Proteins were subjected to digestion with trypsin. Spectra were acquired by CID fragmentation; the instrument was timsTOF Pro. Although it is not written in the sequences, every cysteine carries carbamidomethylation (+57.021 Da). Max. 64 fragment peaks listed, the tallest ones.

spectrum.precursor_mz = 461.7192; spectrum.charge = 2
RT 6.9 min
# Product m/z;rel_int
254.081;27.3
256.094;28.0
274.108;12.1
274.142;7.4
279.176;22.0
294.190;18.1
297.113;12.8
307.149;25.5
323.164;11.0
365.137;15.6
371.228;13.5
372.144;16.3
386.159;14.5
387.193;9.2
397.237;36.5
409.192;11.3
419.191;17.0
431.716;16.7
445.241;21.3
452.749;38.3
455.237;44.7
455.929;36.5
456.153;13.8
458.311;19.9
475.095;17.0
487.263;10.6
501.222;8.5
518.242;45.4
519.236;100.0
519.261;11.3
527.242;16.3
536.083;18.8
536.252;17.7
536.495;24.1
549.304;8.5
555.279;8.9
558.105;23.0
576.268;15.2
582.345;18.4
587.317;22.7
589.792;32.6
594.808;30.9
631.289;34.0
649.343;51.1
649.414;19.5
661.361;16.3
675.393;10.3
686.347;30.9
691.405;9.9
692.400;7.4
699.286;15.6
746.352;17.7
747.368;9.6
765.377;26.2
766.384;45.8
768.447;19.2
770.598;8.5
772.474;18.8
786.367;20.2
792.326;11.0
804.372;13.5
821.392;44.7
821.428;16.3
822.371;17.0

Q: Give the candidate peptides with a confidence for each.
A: TGDIQTCK
P(correct): 90%
Other candidates: none close

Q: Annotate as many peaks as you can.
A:
519.24  y4-NH3+
649.34  y5+
518.24  y4-H2O+
821.39  y7+
256.09  b3-H2O+
307.15  y2+
536.25  y4+
804.37  y7-NH3+
274.11  b3+
387.19  b4+

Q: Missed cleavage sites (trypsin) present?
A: Count: 0.